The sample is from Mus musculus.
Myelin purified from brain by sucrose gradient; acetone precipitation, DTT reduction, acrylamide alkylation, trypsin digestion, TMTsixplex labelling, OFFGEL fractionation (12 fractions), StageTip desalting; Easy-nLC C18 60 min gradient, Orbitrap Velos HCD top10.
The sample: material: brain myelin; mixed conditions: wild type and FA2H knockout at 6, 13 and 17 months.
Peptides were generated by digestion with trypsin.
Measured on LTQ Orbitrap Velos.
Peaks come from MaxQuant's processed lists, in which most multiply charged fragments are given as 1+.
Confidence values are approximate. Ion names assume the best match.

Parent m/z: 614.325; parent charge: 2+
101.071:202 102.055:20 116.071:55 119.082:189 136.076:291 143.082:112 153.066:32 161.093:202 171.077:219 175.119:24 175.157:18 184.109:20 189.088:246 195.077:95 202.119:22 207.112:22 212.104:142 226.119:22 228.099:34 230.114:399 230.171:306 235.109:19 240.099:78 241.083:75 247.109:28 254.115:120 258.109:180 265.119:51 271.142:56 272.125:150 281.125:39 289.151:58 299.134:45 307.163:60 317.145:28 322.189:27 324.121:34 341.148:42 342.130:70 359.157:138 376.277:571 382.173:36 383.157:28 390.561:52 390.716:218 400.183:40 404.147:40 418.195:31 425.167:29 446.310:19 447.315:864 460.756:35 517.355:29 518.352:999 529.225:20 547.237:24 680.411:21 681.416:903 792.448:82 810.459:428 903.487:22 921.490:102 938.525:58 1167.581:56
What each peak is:
| m/z | ion |
|---|---|
| 101.071 | Q immonium |
| 102.055 | E immonium |
| 136.076 | Y immonium |
| 143.082 | internal AA |
| 161.093 | a2 |
| 171.077 | b2-H2O |
| 189.088 | b2 |
| 202.119 | internal TQ-CO |
| 207.112 | internal YA-CO |
| 212.104 | internal TQ-H2O |
| 230.114 | internal TQ |
| 230.171 | whole tag |
| 235.109 | internal YA |
| 240.099 | internal QE-H2O |
| 258.109 | internal QE |
| 272.125 | b3-H2O |
| 299.134 | internal STQ-H2O |
| 317.145 | internal STQ |
| 341.148 | internal TQE-H2O |
| 359.157 | internal TQE |
| 376.277 | y1 |
| 400.183 | b4-H2O |
| 418.195 | b4 |
| 447.315 | y2 |
| 460.756 | y6-H2O++ |
| 518.352 | y3 |
| 529.225 | b5-H2O |
| 547.237 | b5 |
| 681.416 | y4 |
| 792.448 | y5-H2O |
| 810.459 | y5 |
| 921.490 | y6-NH3 |
| 938.525 | y6 |
Ranked matches:
1) TSTQEYAAK[+229.1629] [confident, 99%]
PTMs: a TMT 6/10/11-plex tag on K9; Matched intensity: 81%; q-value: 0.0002; Source protein: Calcium/calmodulin-dependent protein kinase type II subunit gamma (Camk2g, Q923T9); Organism: Mus musculus; Observed mass: 1226.635 Da; Residues whose order the peaks leave open: T1-S2